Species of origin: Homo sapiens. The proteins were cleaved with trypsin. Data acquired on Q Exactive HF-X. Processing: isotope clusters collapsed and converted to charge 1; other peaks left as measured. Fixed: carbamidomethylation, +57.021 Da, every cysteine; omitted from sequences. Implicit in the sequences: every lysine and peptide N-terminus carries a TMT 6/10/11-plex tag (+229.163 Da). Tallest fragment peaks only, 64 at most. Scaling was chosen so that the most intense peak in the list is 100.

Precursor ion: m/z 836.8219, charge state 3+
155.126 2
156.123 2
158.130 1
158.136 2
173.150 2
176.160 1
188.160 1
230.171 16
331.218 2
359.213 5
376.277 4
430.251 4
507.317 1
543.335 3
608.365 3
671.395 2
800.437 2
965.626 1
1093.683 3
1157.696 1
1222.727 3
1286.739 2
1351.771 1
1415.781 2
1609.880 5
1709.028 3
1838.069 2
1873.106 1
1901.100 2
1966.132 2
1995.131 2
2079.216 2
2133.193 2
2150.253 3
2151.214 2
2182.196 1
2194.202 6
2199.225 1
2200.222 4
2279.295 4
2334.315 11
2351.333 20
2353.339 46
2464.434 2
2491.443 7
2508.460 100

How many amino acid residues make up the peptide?
A total of 13 residues.

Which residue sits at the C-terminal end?
K = lysine.

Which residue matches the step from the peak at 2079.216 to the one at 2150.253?
Spacing 71.037 -> alanine (A), residue mass 71.037.

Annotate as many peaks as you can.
{"230.171": "intact tag", "331.218": "a1", "359.213": "b1", "376.277": "y1", "430.251": "b2", "507.317": "y2", "543.335": "b3", "608.365": "y3", "671.395": "b4", "800.437": "b5", "965.626": "y4", "1093.683": "y5", "1157.696": "b6", "1222.727": "y6", "1286.739": "b7", "1351.771": "y7", "1415.781": "b8", "1709.028": "y8", "1838.069": "y9", "1873.106": "a10", "1901.100": "b10", "1966.132": "y10", "2079.216": "y11", "2133.193": "b12", "2150.253": "y12", "2508.460": "prec"}

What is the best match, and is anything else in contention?
EALQEKEEQKTMK, probability 0.99

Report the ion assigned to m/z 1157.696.
The identity of the m/z 1157.696 peak is b6: the first 6 residues (EALQEK), charge 1+.

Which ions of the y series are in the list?
y1, y2, y3, y4, y5, y6, y7, y8, y9, y10, y11 and y12.

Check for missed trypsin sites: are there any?
2, C-terminal to K6 and K10.